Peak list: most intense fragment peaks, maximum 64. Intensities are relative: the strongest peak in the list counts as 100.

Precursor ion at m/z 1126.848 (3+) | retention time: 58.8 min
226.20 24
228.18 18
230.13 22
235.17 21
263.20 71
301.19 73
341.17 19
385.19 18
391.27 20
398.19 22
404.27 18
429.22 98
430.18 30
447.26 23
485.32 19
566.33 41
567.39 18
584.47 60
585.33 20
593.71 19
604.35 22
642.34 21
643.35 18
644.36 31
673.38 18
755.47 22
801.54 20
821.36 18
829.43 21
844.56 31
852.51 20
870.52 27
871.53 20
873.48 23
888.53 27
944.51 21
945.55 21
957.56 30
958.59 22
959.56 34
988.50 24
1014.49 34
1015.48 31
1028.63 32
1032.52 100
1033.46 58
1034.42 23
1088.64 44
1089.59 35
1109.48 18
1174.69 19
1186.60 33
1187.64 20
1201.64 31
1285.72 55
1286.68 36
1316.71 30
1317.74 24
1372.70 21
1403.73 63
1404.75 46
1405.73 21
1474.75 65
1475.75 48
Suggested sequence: YHQPSSTSGSPGVSTSDTQASDIEDFIHPSPF
Conf.: very high, 99%
Other possibilities: none
Chemical formula: C146H212N38O55
Backbone bonds with an ion: 19 of 31
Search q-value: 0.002
Source protein: Uncharacterized protein (Tb07.27E10.570, Q57ZG1)
Cleavage: one end was not made by the enzyme
Residues whose order the peaks leave open: Y1-H2, P4-T7, G9-S10, P11-G12, T15-D17, T18-Q19, F26-I27, P29-S30, P31-F32
Annotated peaks: 263.20 -> y2 | 301.19 -> b2 | 429.22 -> b3 | 430.18 -> b3 isotope | 447.26 -> y4 | 584.47 -> y5 | 585.33 -> y5 isotope | 801.54 -> b7 | 829.43 -> b17-H2O^2 | 844.56 -> y7 | 852.51 -> y15^2 | 870.52 -> b8-H2O | 888.53 -> b8 | 959.56 -> y8 | 988.50 -> b20^2 | 1014.49 -> b10-H2O | 1032.52 -> b10 | 1033.46 -> b10 isotope | 1088.64 -> y9 | 1186.60 -> b12 | 1187.64 -> b12 isotope | 1201.64 -> y10 | 1285.72 -> b13 | 1286.68 -> b13 isotope | 1316.71 -> y11 | 1317.74 -> y11 isotope | 1372.70 -> b14 | 1403.73 -> y12 | 1404.75 -> y12 isotope | 1474.75 -> y13

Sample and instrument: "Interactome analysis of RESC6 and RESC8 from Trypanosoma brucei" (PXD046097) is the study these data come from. Sample origin: Trypanosoma brucei. Sample conditions: strain: procyclic form 29-13; material: mitochondrial extract; extract: streptavidin pulldown of biotinylated proteins; genotype: RESC6-TurboID, RESC14 RNAi. The proteins were cleaved with trypsin. Run on Orbitrap Fusion Lumos, fragmented with HCD. Fragment tolerance: 0.5 m/z.